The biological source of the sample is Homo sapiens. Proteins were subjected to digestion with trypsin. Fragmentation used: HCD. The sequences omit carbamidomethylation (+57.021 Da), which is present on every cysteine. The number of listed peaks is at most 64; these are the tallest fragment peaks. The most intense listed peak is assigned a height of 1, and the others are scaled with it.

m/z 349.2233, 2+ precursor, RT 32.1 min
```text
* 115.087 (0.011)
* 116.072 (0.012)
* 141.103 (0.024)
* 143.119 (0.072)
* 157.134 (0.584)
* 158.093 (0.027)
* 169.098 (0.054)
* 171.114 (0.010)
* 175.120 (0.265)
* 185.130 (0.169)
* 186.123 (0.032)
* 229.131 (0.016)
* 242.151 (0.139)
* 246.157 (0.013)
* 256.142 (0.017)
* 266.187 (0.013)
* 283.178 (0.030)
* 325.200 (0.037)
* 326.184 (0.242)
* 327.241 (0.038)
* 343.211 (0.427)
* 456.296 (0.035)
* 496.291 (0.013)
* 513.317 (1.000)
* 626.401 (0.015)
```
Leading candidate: ALGIPAR 0.99
Modified residues: none
Monoisotopic mass: 696.4283 Da
Error: +5.4 ppm
Cleavages seen: 6 of 6
Protein match: Protein-glutamine gamma-glutamyltransferase 4 (TGM4, P49221)
Taxon: Homo sapiens
Neutral mass: 696.432 Da
Ions assigned: int(PA-CO) = 141.103; int(LG-CO) = 143.119; a2 = 157.134; y1-NH3 = 158.093; int(PA) = 169.098; int(LG) = 171.114; y1 = 175.120; b2 = 185.130; y2-NH3 = 229.131; b3 = 242.151; y2 = 246.157; y3-H2O = 325.200; y3-NH3 = 326.184; y3 = 343.211; y4 = 456.296; y5-NH3 = 496.291; y5 = 513.317; y6 = 626.401